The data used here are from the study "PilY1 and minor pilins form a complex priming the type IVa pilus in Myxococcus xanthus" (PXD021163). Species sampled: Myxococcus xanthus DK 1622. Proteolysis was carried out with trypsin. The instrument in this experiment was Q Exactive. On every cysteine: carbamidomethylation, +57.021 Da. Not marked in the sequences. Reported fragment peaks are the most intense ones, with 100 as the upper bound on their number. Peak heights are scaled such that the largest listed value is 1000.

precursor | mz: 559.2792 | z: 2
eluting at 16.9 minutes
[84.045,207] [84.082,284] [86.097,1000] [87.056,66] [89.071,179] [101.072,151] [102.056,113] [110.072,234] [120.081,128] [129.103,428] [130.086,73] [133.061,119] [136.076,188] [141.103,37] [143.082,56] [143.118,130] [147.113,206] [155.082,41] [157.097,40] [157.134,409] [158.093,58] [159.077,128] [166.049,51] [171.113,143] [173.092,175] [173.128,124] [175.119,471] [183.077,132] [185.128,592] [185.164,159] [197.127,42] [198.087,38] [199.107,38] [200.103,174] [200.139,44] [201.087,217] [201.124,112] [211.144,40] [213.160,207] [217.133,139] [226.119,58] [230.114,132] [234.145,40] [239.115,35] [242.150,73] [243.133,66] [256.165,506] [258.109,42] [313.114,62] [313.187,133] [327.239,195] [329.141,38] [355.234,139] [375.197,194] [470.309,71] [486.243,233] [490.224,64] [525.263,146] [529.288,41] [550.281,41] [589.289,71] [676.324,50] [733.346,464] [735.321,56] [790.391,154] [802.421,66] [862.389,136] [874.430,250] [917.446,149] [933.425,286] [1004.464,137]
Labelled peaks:
86.097  immonium L/I
185.128  b(2)
256.165  b(3)
175.119  y(1)
733.346  y(7)
157.134  a(2)
933.425  y(9)
84.045  immonium E-H2O
375.197  y(3)
1004.464  y(10)
862.389  y(8)
102.056  immonium E
589.289  y(5)
490.224  y(4)
158.093  y(1)-NH3
676.324  y(6)
258.109  AEG internal
Ranked matches:
1. LAAEGSVDAER	very strong
Modified residues: none
Calculated mass: 1116.5411 Da
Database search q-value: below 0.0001
From protein: Protein nucleotidyltransferase YdiU (ydiU, Q1DDZ9)
Position in protein: 408-418
Species: Myxococcus xanthus
Neutral mass: 1116.544 Da
Order not fixed by the main ion series: A9-E10